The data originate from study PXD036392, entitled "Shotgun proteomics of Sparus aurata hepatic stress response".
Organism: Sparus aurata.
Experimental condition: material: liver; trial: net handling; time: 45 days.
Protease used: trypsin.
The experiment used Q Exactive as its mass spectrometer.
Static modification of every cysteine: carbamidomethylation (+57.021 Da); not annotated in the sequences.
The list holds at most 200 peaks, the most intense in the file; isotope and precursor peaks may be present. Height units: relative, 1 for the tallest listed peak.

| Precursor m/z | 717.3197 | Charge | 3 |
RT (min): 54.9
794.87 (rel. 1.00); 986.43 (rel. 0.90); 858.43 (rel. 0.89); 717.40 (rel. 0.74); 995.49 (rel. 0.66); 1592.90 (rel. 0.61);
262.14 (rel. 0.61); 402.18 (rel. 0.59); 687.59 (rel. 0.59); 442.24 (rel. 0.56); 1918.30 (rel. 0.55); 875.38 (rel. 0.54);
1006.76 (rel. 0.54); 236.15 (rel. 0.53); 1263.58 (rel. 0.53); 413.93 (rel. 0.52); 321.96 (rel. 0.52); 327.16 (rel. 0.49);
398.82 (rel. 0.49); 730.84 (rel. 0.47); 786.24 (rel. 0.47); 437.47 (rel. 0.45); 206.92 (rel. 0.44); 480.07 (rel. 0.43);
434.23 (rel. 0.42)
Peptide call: LCQCPTQYIGHQCELDK
Match confidence: probable
Competing matches: none
PTMs: only the fixed ones; Theoretical neutral mass: 2148.9391 Da; Error: -0.8 ppm; Share of listed intensity explained: 21%; Bond coverage: 4 of 16; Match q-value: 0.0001; Precursor neutral mass: 2148.937 Da
Peak identities:
y(2)	262.14
y(8)	986.43
y(13)^2	794.87
b(3)	402.18